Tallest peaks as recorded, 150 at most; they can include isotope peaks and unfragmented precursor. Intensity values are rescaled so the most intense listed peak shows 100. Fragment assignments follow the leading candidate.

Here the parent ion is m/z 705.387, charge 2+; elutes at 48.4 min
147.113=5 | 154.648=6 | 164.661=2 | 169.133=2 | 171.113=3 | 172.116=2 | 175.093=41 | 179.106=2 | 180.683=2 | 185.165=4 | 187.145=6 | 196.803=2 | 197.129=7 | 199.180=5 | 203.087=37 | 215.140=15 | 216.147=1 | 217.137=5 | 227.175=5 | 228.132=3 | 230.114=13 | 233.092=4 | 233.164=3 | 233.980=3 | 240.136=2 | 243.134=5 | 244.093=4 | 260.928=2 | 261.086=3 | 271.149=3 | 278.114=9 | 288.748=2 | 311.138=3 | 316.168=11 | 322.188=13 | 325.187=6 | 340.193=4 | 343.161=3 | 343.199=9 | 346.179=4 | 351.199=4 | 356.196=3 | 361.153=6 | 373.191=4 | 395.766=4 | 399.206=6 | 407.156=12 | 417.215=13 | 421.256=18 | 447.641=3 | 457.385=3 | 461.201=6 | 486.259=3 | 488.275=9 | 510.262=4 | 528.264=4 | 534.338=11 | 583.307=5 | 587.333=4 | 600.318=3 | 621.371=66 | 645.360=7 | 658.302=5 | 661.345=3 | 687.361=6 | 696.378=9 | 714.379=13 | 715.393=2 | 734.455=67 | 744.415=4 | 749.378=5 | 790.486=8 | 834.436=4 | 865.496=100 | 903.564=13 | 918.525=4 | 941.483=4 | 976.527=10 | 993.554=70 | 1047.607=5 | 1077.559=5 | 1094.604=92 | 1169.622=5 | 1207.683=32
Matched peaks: y7 at 865.496, y9 at 1094.604, y8 at 993.554, y6 at 734.455, y5 at 621.371, b2 at 203.087, y10 at 1207.683, y3 at 421.256, internal-LT at 215.140, b4 at 417.215, y2 at 322.188, internal-TQ at 230.114, y4 at 534.338, b3 at 316.168, y8-NH3 at 976.527, y8-H2O++ at 488.275, internal-LTQ at 343.199, p-H2O++ at 696.378, internal-LT-H2O at 197.129, b4-H2O at 399.206, internal-LTQ-H2O at 325.187, internal-TQM at 361.153, internal-LT-CO at 187.145, b6-H2O at 658.302, internal-MLT at 346.179, internal-QMI at 373.191, y11-NH3++ at 661.345
Candidate peptides: {"AMLTQMISIVFR": "high, 99%"}
Mods: none
Molecular formula: C63H108N16O16S2
Calculated mass: 1408.7571 Da
Intensity explained: 69%
Cleavages seen: 9 of 11
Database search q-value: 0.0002
Observed mass: 1408.759 Da
Order not shown by the fragments: A1-M2, F11-R12
Probably co-isolated: YNEVLAAILAFGK, 2+, precursor 704.90. Ions: y1 at 147.113, b2 at 278.114, y3 at 351.199, b3 at 407.156, y8 at 790.486, y9 at 903.564

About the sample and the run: Sample species: Arabidopsis thaliana. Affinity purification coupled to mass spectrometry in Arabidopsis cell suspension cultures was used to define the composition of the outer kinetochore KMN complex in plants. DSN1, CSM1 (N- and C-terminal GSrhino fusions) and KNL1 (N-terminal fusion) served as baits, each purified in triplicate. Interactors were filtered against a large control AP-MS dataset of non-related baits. Conditions of this sample: material: cell suspension culture; extract: GSrhino affinity purification, on-bead digest. Digested with trypsin. These spectra were measured on Q Exactive.